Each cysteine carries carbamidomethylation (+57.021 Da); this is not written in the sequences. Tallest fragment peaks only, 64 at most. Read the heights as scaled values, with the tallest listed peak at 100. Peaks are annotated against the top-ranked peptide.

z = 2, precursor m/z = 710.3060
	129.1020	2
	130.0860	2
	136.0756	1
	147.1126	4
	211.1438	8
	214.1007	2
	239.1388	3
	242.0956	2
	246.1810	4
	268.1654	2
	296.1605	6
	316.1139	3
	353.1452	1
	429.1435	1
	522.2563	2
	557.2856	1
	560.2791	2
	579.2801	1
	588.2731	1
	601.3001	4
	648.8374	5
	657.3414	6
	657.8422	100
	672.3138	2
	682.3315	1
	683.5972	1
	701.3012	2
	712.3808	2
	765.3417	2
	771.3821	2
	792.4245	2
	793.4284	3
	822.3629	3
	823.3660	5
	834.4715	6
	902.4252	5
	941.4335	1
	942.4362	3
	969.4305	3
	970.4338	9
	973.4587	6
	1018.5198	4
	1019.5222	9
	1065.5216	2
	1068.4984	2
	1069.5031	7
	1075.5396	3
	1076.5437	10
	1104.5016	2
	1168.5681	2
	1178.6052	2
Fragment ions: 129.10 y1-H2O | 130.09 y1-NH3 | 147.11 y1 | 316.11 b3 | 429.14 b4-H2O | 557.29 y4 | 588.27 y10^2 | 672.31 y5 | 701.30 p-H2O^2 | 771.38 y6 | 902.43 y7 | 973.46 y8 | 1104.50 y9
Proposed sequence: EDAMAMVDHCLK
Probability correct: 90%
Modifications: only the fixed ones
Molecular formula: C57H94N16O20S3
Calculated monoisotopic mass: 1418.5992 Da
Share of listed intensity explained: 13%
Bond coverage: 8 of 11
Source protein: Matrin-3 (MATR3, P43243)
Position in protein: 543-554
Taxon: Homo sapiens
Precursor neutral mass: 1418.597 Da
Residues the ladder does not order: E1-D2, H9-L11

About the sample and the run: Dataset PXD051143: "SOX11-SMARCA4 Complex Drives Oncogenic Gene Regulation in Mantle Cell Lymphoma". Organism(s): Homo sapiens. The peptides result from digestion with trypsin. Instrument used: Orbitrap Fusion Lumos. Fragmentation used: HCD.